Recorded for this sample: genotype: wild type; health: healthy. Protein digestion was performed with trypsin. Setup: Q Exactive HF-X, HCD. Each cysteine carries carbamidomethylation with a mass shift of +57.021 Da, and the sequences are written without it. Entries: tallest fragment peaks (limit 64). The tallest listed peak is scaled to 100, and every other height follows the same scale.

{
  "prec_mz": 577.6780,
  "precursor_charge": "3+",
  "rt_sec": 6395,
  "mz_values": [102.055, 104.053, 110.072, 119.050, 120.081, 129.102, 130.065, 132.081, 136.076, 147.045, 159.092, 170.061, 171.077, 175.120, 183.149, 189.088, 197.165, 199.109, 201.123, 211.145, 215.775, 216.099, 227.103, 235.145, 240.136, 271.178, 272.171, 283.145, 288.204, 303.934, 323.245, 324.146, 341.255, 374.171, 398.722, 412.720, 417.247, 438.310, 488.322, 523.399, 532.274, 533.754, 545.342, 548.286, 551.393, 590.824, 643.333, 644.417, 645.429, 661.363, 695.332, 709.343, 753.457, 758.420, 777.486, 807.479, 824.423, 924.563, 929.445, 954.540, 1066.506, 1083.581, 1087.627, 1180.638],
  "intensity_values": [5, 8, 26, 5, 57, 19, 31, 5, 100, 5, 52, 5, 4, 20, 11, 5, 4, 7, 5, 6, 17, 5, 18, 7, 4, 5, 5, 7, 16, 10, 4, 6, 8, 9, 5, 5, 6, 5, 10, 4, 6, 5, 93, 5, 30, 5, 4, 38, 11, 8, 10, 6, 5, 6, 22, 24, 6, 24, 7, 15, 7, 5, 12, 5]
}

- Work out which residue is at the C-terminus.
  Arginine [R].

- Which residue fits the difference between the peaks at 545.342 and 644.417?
  Delta = 99.075; match: valine (V) (residue mass 99.068).

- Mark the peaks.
  175.120  y1 +R
288.204  y2 +L
488.322  y4 +SI
545.342  y5 +G
644.417  y6 +V
807.479  y7 +Y
954.540  y8 +F
1083.581  y9 +E
1180.638  y10 +P
590.824  y10²⁺
341.255  b3 +KVL
438.310  b4 +P
551.393  b5 +I
777.486  b7 +PE
924.563  b8 +F
1087.627  b9 +Y
271.178  y2-NH3
211.145  b2-NH3
323.245  b3-H2O
523.399  a5
199.109  internal-PE-CO
201.123  internal-SI
227.103  internal-PE
374.171  internal-PEF
102.055  imm(E)
120.081  imm(F)
136.076  imm(Y)

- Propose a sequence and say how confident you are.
  KVLPIPEFYVGSILR
Confidence: 99%

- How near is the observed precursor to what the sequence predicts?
  A theoretical m/z of 577.6783 puts the error at -0.5 ppm.

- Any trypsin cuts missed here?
  Yes: after K1 (1 in all).

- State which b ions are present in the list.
  b3, b4, b5, b7, b8 and b9.

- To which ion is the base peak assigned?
  What appears at m/z 136.076 is imm(Y), namely the immonium ion of tyrosine.